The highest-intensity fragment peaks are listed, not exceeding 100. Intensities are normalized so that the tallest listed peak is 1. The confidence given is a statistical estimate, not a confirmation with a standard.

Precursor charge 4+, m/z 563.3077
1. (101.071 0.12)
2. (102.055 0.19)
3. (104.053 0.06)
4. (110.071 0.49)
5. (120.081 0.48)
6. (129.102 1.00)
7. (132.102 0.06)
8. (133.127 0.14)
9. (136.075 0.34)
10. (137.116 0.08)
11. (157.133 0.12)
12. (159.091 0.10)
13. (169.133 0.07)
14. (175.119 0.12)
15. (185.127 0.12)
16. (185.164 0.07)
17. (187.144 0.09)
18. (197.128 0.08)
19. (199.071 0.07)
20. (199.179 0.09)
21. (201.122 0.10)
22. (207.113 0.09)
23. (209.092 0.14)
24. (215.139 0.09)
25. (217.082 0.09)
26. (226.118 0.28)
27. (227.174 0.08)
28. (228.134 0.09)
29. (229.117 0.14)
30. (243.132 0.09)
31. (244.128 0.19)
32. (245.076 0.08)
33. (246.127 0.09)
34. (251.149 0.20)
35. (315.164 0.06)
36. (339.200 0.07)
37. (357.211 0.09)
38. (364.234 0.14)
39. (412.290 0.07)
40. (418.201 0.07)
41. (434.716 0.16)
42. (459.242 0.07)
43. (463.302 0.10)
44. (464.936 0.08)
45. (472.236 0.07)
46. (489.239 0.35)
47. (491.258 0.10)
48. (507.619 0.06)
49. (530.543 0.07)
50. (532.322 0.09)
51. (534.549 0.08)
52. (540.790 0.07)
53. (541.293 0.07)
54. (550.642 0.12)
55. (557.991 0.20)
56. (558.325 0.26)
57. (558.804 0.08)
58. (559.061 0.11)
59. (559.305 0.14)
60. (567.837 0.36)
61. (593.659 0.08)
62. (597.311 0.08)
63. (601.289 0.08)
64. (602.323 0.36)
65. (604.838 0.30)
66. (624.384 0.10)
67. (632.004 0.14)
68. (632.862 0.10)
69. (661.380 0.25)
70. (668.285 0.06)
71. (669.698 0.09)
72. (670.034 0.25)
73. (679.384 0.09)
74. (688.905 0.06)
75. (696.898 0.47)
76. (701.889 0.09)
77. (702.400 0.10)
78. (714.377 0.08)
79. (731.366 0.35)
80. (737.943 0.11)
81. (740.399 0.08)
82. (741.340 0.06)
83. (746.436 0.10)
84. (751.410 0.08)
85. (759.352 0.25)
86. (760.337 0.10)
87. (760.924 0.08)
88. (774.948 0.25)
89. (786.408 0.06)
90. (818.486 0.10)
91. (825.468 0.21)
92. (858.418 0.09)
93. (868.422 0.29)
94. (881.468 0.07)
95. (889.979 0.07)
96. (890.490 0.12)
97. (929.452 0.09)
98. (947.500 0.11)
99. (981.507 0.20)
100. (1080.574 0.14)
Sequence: DKLDETGVALKVIHELANER
Estimated confidence: confident
Calculated monoisotopic mass: 2249.2016 Da | Precursor error: +0.1 ppm | Bonds covered: 18 of 19 | Protein: DNA topoisomerase 2-beta (TOP2B, Q02880) | Protein positions: 298-317 | Organism: Homo sapiens | Neutral mass: 2249.202 Da
Assignments: 175.119 (y1), 418.201 (y3), 489.239 (y4), 602.323 (y5), 731.366 (y6), 868.422 (y7), 434.716 (y7++), 981.507 (y8), 491.258 (y8++), 1080.574 (y9), 540.790 (y9++), 604.838 (y10++), 661.380 (y11++), 696.898 (y12++), 464.936 (y12+++), 746.436 (y13++), 774.948 (y14++), 825.468 (y15++), 550.642 (y15+++), 889.979 (y16++), 593.659 (y16+++), 947.500 (y17++), 632.004 (y17+++), 669.698 (y18+++), 534.549 (y19++++), 244.128 (b2), 357.211 (b3), 472.236 (b4), 759.352 (b7), 858.418 (b8), 929.452 (b9), 881.468 (y16-NH3++), 226.118 (b2-H2O), 339.200 (b3-H2O), 741.340 (b7-H2O), 558.804 (parent-H2O++++), 157.133 (internal-AL-CO), 185.127 (internal-AL), 201.122 (internal-LD-CO), 215.139 (internal-EL-CO), 217.082 (internal-DE-CO), 228.134 (internal-GVA), 229.117 (internal-LD), 243.132 (internal-EL), 245.076 (internal-DE), 251.149 (internal-IH), 412.290 (internal-VALK), 102.055 (immonium E), 110.071 (immonium H), 541.293 (y9++ M+1)

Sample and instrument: Sampled organism(s): Homo sapiens. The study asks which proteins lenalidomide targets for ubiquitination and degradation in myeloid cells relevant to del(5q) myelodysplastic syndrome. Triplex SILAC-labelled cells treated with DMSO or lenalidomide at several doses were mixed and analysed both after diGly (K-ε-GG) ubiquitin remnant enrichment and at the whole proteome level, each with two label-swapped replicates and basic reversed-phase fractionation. The sample: extract: whole proteome; method: triplex SILAC (light/medium/heavy), basic reversed-phase fractionation, Q Exactive; silac mix: light lenalidomide 1 uM, medium lenalidomide 10 uM, heavy DMSO; fraction: 11. The digesting enzyme was trypsin. Tandem mass spectra were obtained by HCD.